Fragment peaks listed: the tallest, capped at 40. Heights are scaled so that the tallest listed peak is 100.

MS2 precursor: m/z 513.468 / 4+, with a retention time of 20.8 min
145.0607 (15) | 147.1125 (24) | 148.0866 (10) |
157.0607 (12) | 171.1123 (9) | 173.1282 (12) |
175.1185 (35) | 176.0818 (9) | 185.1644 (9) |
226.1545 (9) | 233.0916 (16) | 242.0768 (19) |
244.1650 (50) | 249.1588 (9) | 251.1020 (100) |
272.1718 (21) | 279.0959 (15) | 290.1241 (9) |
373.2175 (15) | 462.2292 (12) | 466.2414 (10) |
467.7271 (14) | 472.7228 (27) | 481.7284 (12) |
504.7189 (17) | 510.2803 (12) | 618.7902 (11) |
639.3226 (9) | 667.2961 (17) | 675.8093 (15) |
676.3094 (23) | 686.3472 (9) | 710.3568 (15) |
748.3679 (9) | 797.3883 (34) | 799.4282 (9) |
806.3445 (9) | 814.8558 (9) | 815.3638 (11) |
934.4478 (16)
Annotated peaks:
mz,ion
145.0607,b2
175.1185,y1
242.0768,b3-H2O
272.1718,y2
373.2175,y3
467.7271,y8(2+)
510.2803,y4
618.7902,y11(2+)
639.3226,y5
667.2961,y12-NH3(2+)
675.8093,y12(2+)
676.3094,y12(2+)+i
710.3568,y6
797.3883,y7
806.3445,y14-NH3(2+)
814.8558,y14(2+)
815.3638,y14(2+)+i
934.4478,y8
Sequence: GSDYDYNNSTHSAEHTPR
Confidence: firm, 99%
Modifications: none; Chemical formula: C84H119N27O34; Theoretical neutral mass: 2049.8413 Da; Backbone bonds with an ion: 12 of 17; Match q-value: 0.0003; Protein match: Protein HBT1 (HBT1, Q07653); Protein positions: 982-999; Organism: Saccharomyces cerevisiae; Precursor neutral mass: 2049.843 Da; Order not fixed by the main ion series: G1-S2, D3-Y4, D5-Y6, N8-T10

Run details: The sample comes from Saccharomyces cerevisiae. Experimental condition: material: purified Dot1p protein (gel band). Protease: trypsin. Data were collected on Q Exactive HF.